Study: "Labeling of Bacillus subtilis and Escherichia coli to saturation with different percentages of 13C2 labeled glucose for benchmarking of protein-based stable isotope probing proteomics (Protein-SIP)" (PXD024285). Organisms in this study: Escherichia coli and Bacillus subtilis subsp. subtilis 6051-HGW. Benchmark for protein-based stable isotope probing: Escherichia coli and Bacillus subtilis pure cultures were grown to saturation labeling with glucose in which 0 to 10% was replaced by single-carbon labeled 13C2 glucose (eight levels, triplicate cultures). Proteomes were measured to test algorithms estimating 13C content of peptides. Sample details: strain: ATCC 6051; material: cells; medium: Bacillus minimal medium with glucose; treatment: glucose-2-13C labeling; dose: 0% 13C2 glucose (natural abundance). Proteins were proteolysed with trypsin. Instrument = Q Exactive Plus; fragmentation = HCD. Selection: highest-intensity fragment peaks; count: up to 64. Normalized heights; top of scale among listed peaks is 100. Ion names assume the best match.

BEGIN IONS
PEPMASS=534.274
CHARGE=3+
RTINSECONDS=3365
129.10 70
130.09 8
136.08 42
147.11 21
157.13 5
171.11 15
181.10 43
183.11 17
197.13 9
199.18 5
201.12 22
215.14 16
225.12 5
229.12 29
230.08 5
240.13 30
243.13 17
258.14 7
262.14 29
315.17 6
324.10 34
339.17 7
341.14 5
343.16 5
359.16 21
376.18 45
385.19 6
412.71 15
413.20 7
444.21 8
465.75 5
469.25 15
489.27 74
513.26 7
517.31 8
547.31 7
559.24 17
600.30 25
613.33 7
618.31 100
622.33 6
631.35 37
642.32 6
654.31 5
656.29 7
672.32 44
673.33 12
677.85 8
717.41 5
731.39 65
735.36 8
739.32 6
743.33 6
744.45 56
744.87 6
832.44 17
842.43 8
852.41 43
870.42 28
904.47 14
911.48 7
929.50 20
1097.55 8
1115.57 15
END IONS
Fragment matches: y1 = 147.11 | y2 = 262.14 | y3 = 376.18 | y4 = 489.27 | y5 = 618.31 | y6 = 731.39 | y7 = 832.44 | y8 = 929.50 | y10 = 1115.57 | y11^2 = 622.33 | b2 = 229.12 | b6 = 672.32 | b7^2 = 385.19 | b8 = 870.42 | y1-18 = 129.10 | y1-17 = 130.09 | y3-17 = 359.16 | y5-18 = 600.30 | y8-18 = 911.48 | y10-18 = 1097.55 | y12-18^2 = 677.85 | y13-18^2 = 735.36 | b6-18 = 654.31 | b8-18 = 852.41 | a2 = 201.12 | TL-18 internal = 197.13 | TL internal = 215.14 | LE-18 internal = 225.12 | ND internal = 230.08 | EK-18 internal = 240.13 | LE internal = 243.13 | EK internal = 258.14 | EKG internal = 315.17 | LND internal = 343.16
Proposed peptide: LDEKGEPTLELNDK
ID confidence: 0.99
Other contenders: none
Mods: none | Intensity explained: 66% | Backbone bonds with an ion: 11 of 13 | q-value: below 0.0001 | Taxon: Bacillus subtilis | Measured neutral mass: 1599.800 Da